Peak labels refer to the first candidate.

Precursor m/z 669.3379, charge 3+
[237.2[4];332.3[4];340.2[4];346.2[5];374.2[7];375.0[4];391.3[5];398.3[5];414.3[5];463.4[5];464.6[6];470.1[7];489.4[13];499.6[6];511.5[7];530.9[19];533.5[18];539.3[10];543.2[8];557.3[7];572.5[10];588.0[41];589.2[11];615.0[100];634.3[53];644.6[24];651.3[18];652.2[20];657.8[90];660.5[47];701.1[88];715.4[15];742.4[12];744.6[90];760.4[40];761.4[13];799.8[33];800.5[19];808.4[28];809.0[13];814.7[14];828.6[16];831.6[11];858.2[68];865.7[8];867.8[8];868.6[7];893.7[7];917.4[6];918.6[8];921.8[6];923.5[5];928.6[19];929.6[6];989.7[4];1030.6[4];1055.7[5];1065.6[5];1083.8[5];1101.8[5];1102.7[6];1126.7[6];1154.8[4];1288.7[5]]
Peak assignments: b(3)-NH3+ at 374.2, b(3)+ at 391.3, y(5)+ at 489.4, b(9)-H2O++ at 530.9, y(10)++ at 533.5, y(16)+++ at 572.5, b(10)-H2O++ or y(6)+ at 588.0, y(11)++ at 615.0, b(11)-H2O++ at 644.6, y(13)++ at 701.1, y(14)++ at 744.6, b(7)-H2O+ at 760.4, y(15)++ at 808.4, y(8)+ at 814.7, b(15)-H2O++ at 828.6, y(16)++ at 858.2, b(8)-H2O+ at 923.5, y(9)+ at 928.6, y(9)+ isotope at 929.6, y(10)+ at 1065.6
Possible sequences:
  QYVQSGDYHNILVVGADK (confidence 99%)
Monoisotopic mass: 2004.9905 Da | Precursor error: +0.7 ppm | Bonds covered: 9 of 17 | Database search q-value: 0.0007 | Taxon: Staphylococcus aureus | Observed mass: 2004.992 Da | Stretches of unproven order: Q1-Y2, G6-D7, I11-V13, V14-K18

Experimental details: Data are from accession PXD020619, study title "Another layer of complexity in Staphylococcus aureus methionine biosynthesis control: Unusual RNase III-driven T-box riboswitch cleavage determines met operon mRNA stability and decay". The sample originates from Staphylococcus aureus subsp. aureus str. Newman. The sample: strain: Newman; material: cells; medium: chemically defined medium without methionine; treatment: methionine addition after methionine deprivation; dose: 10 mM methionine. Protease used: trypsin. The fragment scans are low resolution (about ±0.5 m/z).